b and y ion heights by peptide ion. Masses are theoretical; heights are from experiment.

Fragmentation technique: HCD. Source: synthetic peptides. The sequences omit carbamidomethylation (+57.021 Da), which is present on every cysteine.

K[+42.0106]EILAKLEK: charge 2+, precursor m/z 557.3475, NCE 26
967.582   26 b8 / 943.582   26 y8 / 838.540   12 b7 / 814.540   100 y7
725.456   4 b6 / 701.456   57 y6 / 597.361   10 b5 / 588.372   33 y5
526.324   11 b4 / 517.334   14 y4 / 484.295   7 b8^2+ / 472.295   1 y8^2+
413.239   39 b3 / 407.773   2 y7^2+ / 389.239   13 y3 / 300.155   66 b2
276.155   13 y2 / 147.113   19 y1

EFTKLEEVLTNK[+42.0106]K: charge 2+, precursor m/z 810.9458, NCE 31
1344.773   15 y11 / 1304.673   5 b11 / 1243.726   15 y10 / 1190.630   4 b10
1115.631   100 y9 / 1089.583   9 b9 / 1002.547   85 y8 / 976.499   11 b8
877.430   10 b7 / 873.504   35 y7 / 748.388   15 b6 / 746.424   8 y12^2+
744.461   31 y6 / 737.893   6 b12^2+ / 672.890   34 y11^2+ / 645.393   54 y5
622.366   32 y10^2+ / 619.345   26 b5 / 558.319   2 y9^2+ / 532.309   62 y4
506.261   10 b4 / 431.261   40 y3 / 378.166   15 b3 / 317.218   48 y2
277.118   25 b2 / 147.113   17 y1

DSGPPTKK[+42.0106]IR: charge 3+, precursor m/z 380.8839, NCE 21
784.504   14 y6 / 687.451   1 y5 / 586.404   1 y4 / 513.309   11 y9^2+
469.793   100 y8^2+ / 441.282   59 y7^2+ / 392.756   26 y6^2+ / 344.229   2 y5^2+
288.203   1 y2 / 203.066   12 b2 / 175.119   2 y1